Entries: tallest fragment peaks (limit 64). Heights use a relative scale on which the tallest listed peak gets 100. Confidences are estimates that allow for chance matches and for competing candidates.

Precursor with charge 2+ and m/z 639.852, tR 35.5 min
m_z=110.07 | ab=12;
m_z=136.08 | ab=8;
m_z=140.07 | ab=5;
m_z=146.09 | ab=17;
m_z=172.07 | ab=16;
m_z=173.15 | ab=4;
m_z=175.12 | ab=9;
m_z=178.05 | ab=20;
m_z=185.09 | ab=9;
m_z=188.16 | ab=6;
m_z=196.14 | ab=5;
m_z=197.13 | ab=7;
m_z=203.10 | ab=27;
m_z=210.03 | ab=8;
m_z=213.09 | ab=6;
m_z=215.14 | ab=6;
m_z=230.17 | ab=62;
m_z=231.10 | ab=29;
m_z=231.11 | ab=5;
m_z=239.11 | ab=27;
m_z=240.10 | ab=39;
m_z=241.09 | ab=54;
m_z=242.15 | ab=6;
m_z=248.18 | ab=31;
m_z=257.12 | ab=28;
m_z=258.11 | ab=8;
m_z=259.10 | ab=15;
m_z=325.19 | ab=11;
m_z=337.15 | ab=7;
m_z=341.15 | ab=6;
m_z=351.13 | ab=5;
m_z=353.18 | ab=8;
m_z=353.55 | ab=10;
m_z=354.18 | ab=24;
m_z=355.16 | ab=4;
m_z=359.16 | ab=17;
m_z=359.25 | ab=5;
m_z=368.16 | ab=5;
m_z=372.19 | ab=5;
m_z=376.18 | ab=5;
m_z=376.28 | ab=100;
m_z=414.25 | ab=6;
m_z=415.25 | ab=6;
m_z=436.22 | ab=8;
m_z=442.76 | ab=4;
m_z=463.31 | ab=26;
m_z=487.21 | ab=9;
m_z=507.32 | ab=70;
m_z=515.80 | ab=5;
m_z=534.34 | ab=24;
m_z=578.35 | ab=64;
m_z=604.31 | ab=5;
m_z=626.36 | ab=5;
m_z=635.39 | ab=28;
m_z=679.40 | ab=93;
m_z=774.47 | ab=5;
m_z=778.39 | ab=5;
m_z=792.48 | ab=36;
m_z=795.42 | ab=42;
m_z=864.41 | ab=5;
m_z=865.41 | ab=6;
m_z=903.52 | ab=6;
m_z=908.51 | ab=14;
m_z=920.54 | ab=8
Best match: TEQQLTAMK(+229.16)
Assignment confidence: secure, 99%
Elemental formula: C51[13C]4H96N13[15N]O18S
Monoisotopic mass: 1277.6852 Da
Intensity explained: 54%
Residues whose order the peaks leave open: T1-E2
Labelled peaks:
m_z=110.07 | ab=12 | ion=unknown;
m_z=136.08 | ab=8 | ion=unknown;
m_z=140.07 | ab=5 | ion=unknown;
m_z=146.09 | ab=17 | ion=unknown;
m_z=172.07 | ab=16 | ion=unknown;
m_z=173.15 | ab=4 | ion=unknown;
m_z=175.12 | ab=9 | ion=unknown;
m_z=178.05 | ab=20 | ion=unknown;
m_z=185.09 | ab=9 | ion=unknown;
m_z=188.16 | ab=6 | ion=unknown;
m_z=196.14 | ab=5 | ion=unknown;
m_z=197.13 | ab=7 | ion=unknown;
m_z=203.10 | ab=27 | ion=a2;
m_z=210.03 | ab=8 | ion=unknown;
m_z=213.09 | ab=6 | ion=b2-H2O;
m_z=215.14 | ab=6 | ion=unknown;
m_z=230.17 | ab=62 | ion=tag ion;
m_z=231.10 | ab=29 | ion=b2;
m_z=231.11 | ab=5 | ion=unknown;
m_z=239.11 | ab=27 | ion=unknown;
m_z=240.10 | ab=39 | ion=EQ-H2O internal;
m_z=241.09 | ab=54 | ion=unknown;
m_z=242.15 | ab=6 | ion=QL internal;
m_z=248.18 | ab=31 | ion=unknown;
m_z=257.12 | ab=28 | ion=QQ internal;
m_z=258.11 | ab=8 | ion=EQ internal;
m_z=259.10 | ab=15 | ion=unknown;
m_z=325.19 | ab=11 | ion=unknown;
m_z=337.15 | ab=7 | ion=unknown;
m_z=341.15 | ab=6 | ion=b3-H2O;
m_z=351.13 | ab=5 | ion=unknown;
m_z=353.18 | ab=8 | ion=unknown;
m_z=353.55 | ab=10 | ion=unknown;
m_z=354.18 | ab=24 | ion=unknown;
m_z=355.16 | ab=4 | ion=unknown;
m_z=359.16 | ab=17 | ion=b3;
m_z=359.25 | ab=5 | ion=y1-NH3;
m_z=368.16 | ab=5 | ion=unknown;
m_z=372.19 | ab=5 | ion=unknown;
m_z=376.18 | ab=5 | ion=unknown;
m_z=376.28 | ab=100 | ion=y1;
m_z=414.25 | ab=6 | ion=unknown;
m_z=415.25 | ab=6 | ion=unknown;
m_z=436.22 | ab=8 | ion=unknown;
m_z=442.76 | ab=4 | ion=unknown;
m_z=463.31 | ab=26 | ion=unknown;
m_z=487.21 | ab=9 | ion=b4;
m_z=507.32 | ab=70 | ion=y2;
m_z=515.80 | ab=5 | ion=y7-H2O++;
m_z=534.34 | ab=24 | ion=unknown;
m_z=578.35 | ab=64 | ion=y3;
m_z=604.31 | ab=5 | ion=unknown;
m_z=626.36 | ab=5 | ion=unknown;
m_z=635.39 | ab=28 | ion=unknown;
m_z=679.40 | ab=93 | ion=y4;
m_z=774.47 | ab=5 | ion=y5-H2O;
m_z=778.39 | ab=5 | ion=unknown;
m_z=792.48 | ab=36 | ion=y5;
m_z=795.42 | ab=42 | ion=unknown;
m_z=864.41 | ab=5 | ion=unknown;
m_z=865.41 | ab=6 | ion=unknown;
m_z=903.52 | ab=6 | ion=y6-NH3;
m_z=908.51 | ab=14 | ion=unknown;
m_z=920.54 | ab=8 | ion=y6

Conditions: The protease here was trypsin.